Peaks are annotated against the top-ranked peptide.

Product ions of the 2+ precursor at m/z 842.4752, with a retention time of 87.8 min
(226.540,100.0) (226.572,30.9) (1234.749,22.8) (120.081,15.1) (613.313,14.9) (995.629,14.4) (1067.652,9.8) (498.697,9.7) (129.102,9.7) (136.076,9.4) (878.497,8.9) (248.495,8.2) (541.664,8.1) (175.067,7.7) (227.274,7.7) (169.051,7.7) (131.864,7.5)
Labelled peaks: 995.629 y9, 1234.749 y12, 120.081 immonium F
Top candidate: NTFSPAAGELPVVLLR
Certainty: 60%
Could also be: something else (prob. 40%)
Precursor neutral mass: 1682.936 Da

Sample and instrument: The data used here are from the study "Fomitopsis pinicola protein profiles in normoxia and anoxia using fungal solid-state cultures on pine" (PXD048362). Organism(s): Fomitopsis pinicola. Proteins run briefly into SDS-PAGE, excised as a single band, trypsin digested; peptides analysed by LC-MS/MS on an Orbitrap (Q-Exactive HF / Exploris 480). The sample was digested using trypsin. Acquisition instrument: Orbitrap Exploris 480.